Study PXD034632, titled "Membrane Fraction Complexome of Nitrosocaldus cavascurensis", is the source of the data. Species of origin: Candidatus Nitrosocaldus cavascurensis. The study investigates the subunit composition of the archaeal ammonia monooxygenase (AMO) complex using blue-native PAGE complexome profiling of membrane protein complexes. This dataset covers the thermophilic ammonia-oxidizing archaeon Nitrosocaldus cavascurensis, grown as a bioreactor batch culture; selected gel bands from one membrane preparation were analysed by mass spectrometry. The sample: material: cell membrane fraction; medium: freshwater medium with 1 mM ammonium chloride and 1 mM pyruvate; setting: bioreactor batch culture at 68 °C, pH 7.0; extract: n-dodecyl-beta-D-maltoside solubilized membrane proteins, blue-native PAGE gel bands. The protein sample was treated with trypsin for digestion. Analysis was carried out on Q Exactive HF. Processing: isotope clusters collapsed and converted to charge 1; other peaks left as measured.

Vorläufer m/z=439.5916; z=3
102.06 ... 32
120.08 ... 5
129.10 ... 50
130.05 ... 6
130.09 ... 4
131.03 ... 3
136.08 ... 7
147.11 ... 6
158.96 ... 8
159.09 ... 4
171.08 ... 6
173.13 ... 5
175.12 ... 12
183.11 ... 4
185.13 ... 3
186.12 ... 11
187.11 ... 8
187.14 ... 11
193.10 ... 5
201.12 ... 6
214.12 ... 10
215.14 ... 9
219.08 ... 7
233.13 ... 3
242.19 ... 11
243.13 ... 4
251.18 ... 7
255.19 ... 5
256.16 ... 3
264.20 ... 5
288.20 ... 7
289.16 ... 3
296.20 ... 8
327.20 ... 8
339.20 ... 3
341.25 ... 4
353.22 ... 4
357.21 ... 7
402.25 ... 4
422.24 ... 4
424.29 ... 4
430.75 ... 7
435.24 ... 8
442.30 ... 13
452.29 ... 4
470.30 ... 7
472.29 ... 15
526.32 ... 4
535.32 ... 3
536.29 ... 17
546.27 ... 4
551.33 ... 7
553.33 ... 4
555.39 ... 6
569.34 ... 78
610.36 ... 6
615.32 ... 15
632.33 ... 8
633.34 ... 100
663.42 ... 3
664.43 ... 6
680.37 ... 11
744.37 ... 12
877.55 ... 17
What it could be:
* LKVTIEPTM[+15.9949]LR, 0.99
Mods: oxidation on M9; Error: -0.3 ppm; Matched intensity: 50%; Bond coverage: 9 of 10; Protein match: Putative subtilase family protein (NCAV_0189, A0A2K5AP55); Species: Candidatus Nitrosocaldus
Annotation: y1 +R 175.12 | y2 +L 288.20 | y3 +M[+15.9949] 435.24 | y4 +T 536.29 | y5 +P 633.34 | b2 +LK 242.19 | b3 +V 341.25 | b4 +T 442.30 | b5 +I 555.39 | y4-64 472.29 | y5-64 569.34 | y5-18 615.32 | y6-18 744.37 | b4-18 424.29 | E immonium 102.06